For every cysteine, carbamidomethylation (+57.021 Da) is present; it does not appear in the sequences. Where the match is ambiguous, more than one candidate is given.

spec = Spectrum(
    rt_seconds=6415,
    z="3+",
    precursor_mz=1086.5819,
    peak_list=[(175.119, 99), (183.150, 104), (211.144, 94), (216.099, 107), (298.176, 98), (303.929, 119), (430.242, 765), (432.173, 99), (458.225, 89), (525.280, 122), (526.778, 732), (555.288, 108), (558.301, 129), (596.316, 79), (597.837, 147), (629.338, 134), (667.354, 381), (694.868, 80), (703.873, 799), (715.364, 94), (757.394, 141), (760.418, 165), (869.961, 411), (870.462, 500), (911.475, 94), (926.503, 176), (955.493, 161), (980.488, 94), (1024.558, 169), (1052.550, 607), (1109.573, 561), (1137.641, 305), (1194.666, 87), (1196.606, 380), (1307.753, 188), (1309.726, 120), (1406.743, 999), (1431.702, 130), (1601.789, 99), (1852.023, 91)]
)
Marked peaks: 175.119 y1; 183.150 internal LP-CO; 211.144 internal LP; 216.099 internal TN; 298.176 internal PLS; 430.242 y4; 432.173 internal STNE; 458.225 internal TNEL; 525.280 b5; 526.778 y11++; 555.288 y12++; 558.301 y5; 596.316 b6; 597.837 b12++; 629.338 y6; 667.354 b7; 694.868 y15-H2O++; 703.873 y15++; 757.394 y8; 760.418 y16++; 869.961 b17++; 870.462 b17++ 13C; 911.475 b9; 926.503 b18++; 955.493 y10; 1024.558 b10; 1052.550 y11; 1109.573 y12; 1137.641 b11; 1194.666 b12; 1196.606 y13; 1307.753 b13; 1406.743 y15
Possible sequences:
- VRGPDAAPFLLGLSTNELPLSGPPTGAAQPSAR [99%]
Monoisotopic mass: 3256.7204 Da
Error: +1.1 ppm
Explained intensity: 92%
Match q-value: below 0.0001
Taxon: Mus musculus
Neutral mass: 3256.724 Da
Residues whose order the peaks leave open: V1-D5, P8-F9, S14-E17, P19-L20, P24-T25, G26-A27, P30-A32

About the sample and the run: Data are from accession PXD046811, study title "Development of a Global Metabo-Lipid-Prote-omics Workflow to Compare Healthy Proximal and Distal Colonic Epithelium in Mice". The sample comes from Mus musculus. Proximal and distal colonic epithelium of healthy wild-type mice were compared using a combined metabolomics, lipidomics and proteomics workflow. Each colon region was sampled from four mice in three biopsies each. The proteomics data are label-free. Conditions of this sample: genotype: wild type; health: healthy. Proteins were digested with trypsin. Instrument used: Q Exactive HF-X. Fragmentation used: HCD.